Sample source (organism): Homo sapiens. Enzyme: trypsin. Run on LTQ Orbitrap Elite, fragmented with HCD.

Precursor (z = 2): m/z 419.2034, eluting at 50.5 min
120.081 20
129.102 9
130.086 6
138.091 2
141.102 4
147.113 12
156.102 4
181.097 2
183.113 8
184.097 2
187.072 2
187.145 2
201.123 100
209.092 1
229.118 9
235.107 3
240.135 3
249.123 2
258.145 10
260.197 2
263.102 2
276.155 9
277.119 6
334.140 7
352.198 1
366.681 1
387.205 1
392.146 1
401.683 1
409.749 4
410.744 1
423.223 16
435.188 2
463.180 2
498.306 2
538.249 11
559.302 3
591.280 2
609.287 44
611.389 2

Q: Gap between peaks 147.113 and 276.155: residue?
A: Measured gap 129.042 versus residue mass 129.043: a match to glutamate (E).

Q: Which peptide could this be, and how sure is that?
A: {"DLADFEK": "secure"}

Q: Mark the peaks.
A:
147.11,y_1
276.16,y_2
423.22,y_3
538.25,y_4
609.29,y_5
229.12,b_2
129.10,y_1-H2O
130.09,y_1-NH3
258.15,y_2-H2O
591.28,y_5-H2O
201.12,a_2
187.07,int AD
235.11,int DF-CO
249.12,int FE-CO
263.10,int DF
277.12,int FE
334.14,int ADF
392.15,int DFE
463.18,int ADFE
120.08,imm F

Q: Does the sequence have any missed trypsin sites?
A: None present.

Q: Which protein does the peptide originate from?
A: Fibrinogen-like protein 1 (FGL1, Q08830), residues 175 to 181.

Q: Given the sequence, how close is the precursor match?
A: The calculated m/z comes out at 419.2031, for an error of +0.8 ppm.